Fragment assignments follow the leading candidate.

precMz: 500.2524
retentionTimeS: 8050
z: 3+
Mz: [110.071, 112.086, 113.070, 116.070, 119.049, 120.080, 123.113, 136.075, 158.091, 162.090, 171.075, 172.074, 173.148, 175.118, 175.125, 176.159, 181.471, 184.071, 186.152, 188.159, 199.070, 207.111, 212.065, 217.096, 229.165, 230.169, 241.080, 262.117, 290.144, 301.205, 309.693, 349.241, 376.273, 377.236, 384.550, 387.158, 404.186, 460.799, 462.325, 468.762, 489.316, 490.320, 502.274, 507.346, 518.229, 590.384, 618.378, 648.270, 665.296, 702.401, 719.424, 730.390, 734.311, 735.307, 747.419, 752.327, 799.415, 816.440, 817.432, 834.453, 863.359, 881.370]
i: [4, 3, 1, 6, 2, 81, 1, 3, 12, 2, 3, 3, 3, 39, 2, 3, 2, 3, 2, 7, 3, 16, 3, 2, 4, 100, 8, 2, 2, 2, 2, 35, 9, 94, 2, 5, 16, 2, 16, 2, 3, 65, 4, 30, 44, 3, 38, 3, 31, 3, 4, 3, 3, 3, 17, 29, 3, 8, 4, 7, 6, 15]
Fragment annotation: y1 at 175.12, y2 at 290.14, y3 at 404.19, y4 at 518.23, y5 at 665.30, y6 at 752.33, y7 at 881.37, b1 at 377.24, b2 at 490.32, b3 at 618.38, b4 at 747.42, b5 at 834.45, y1-17 at 158.09, y3-17 at 387.16, y5-17 at 648.27, y6-18 at 734.31, y6-17 at 735.31, y7-18 at 863.36, b4-17 at 730.39, b5-18 at 816.44, b5-17 at 817.43, a1 at 349.24, a2 at 462.33, a3 at 590.38, a4 at 719.42, FN internal at 262.12, imm. R-17 at 112.09, imm. F at 120.08, whole tag at 230.17
First choice: (tmt)-FLQESFNNDR (99%)
Modifications: a TMT 6/10/11-plex tag on the N-terminus | Molecular formula: C63[13C]4H100N17[15N]O21 | Precursor error: -4.1 ppm | Intensity explained: 83% | Observed mass: 1497.735 Da

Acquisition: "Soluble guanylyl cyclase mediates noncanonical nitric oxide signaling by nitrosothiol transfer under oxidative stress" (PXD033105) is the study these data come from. The study's record names Mus musculus and Rattus norvegicus. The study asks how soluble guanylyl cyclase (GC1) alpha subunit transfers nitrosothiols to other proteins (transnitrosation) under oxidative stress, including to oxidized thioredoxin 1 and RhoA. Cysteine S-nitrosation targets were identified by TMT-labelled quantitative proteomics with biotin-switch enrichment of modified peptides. The digest was prepared with trypsin. Spectra from Q Exactive HF.